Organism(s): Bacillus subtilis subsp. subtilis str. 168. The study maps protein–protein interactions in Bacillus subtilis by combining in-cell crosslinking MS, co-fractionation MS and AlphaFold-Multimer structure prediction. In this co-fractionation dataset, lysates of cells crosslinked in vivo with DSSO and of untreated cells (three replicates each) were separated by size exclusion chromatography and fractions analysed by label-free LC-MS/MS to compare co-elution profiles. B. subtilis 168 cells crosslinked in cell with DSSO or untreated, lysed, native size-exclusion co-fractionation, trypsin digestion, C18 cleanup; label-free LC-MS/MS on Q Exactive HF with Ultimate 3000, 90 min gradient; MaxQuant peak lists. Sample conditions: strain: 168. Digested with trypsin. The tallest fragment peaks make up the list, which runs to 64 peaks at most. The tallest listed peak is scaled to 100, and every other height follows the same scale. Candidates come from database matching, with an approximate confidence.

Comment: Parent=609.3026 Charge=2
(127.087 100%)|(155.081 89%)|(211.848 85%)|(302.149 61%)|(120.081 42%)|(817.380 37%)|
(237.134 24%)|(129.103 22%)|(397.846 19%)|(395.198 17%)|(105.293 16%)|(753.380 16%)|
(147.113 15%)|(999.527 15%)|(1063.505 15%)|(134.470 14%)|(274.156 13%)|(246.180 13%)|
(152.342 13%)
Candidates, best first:
* GPFVDGHLM(ox)TK (firm)
Mods: oxidation on M9 | Formula: C54H84N14O16S | Calculated monoisotopic mass: 1216.5910 Da | Precursor mass error: -0.3 ppm | Intensity explained: 68% | Source protein: Small ribosomal subunit protein uS19 (rpsS, P21476) | Neutral mass: 1216.591 Da
Fragment assignments: immonium F at 120.081; a2+ at 127.087; y1-H2O+ at 129.103; y1+ at 147.113; b2+ at 155.081; a3+ at 274.156; b3+ at 302.149; y3+ at 395.198; y7+ at 817.380; y9-CH4SO+ at 999.527; y9+ at 1063.505